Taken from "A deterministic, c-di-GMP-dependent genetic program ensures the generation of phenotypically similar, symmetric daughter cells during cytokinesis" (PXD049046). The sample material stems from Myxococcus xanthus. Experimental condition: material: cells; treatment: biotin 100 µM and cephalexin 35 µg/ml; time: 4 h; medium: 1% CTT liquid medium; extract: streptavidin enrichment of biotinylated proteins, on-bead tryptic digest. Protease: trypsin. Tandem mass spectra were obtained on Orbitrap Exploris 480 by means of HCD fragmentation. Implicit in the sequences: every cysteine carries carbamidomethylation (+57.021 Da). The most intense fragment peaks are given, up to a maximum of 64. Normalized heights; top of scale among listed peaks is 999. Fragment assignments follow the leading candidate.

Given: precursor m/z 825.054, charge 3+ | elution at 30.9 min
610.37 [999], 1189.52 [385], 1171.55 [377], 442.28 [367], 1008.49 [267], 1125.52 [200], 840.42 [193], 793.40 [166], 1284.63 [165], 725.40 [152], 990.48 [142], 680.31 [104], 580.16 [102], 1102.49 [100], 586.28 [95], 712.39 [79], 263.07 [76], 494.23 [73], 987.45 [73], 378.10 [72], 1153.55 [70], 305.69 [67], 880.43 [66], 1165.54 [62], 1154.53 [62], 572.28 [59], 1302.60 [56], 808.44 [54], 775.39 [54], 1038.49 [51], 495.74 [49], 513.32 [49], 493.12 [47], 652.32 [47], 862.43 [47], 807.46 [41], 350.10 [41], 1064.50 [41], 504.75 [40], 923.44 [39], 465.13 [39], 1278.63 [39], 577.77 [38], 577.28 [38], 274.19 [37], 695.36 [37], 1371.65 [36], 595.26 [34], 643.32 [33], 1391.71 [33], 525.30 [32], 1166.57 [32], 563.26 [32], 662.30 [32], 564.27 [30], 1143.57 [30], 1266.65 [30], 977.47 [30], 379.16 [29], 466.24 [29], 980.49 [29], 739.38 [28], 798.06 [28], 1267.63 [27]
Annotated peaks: int DM[Oxidation] 263.07; y2 274.19; y6(2+) 305.69; int SDM[Oxidation] 350.10; int DM[Oxidation]D 378.10; int SQY 379.16; y4 442.28; int SDM[Oxidation]D 465.13; a4 466.24; int DM[Oxidation]DD 493.12; b4 494.23; b8-H2O(2+) 495.74; b8(2+) 504.75; y5 513.32; y11-CH4SO(2+) 563.26; b9-H2O(2+) 577.28; b9-NH3(2+) 577.77; b9(2+) 586.28; y11(2+) 595.26; y6 610.37; a5 652.32; b5-H2O 662.30; b5 680.31; y7 725.40; b6-H2O 775.39; b6 793.40; y8 840.42; b7-H2O 862.43; b7 880.43; y9 987.45; b8 1008.49; y10-CH4SO 1038.49; y10 1102.49; y11-CH4SO 1125.52; b9-H2O 1153.55; b9-NH3 1154.53; b9 1171.55; y11 1189.52; b10-NH3 1267.63; b10 1284.63; y12 1302.60
Interpretation: ELNHWLSQYISDM[Oxidation]DDPAPAVR, probability 99%
Bonds covered: 15 of 20 | Order taken from the database: E1-H4, P18-A19, V20-R21